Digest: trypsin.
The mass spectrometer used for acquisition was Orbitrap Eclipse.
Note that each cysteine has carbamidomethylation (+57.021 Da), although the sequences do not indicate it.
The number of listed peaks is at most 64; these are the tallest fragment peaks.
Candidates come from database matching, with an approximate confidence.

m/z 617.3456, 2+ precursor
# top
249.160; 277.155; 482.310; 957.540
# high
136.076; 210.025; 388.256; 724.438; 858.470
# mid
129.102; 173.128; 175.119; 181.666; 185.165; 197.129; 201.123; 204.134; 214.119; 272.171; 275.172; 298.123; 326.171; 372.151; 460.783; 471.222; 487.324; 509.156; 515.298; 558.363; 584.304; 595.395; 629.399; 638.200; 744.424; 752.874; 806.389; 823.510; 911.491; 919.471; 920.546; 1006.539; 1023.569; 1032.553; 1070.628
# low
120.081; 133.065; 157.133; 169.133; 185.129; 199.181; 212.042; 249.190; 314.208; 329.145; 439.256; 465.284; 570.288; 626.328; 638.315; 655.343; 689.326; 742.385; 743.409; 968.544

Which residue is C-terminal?
K, that is, lysine.

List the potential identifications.
YLVNDAAVLAGK - very high

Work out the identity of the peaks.
y1-H2O = 129.102, Imm-Y = 136.076, internal-LA-CO = 157.133, internal-LA = 185.129, y2 = 204.134, internal-VN = 214.119, a2 = 249.160, y3 = 275.172, b2 = 277.155, internal-VND = 329.145, internal-NDAA = 372.151, y4 = 388.256, y5 = 487.324, y6 = 558.363, y7 = 629.399, y8 = 744.424, y9 = 858.470, y10 = 957.540, y11 = 1070.628

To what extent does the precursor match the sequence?
The m/z calculates to 617.3455, so the error is +0.1 ppm.

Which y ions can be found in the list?
y2, y3, y4, y5, y6, y7, y8, y9, y10 and y11.

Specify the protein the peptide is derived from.
Probable adenylyltransferase/sulfurtransferase MoeZ (moeZ, P9WMN7), residues 147 to 158.

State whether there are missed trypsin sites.
None were missed.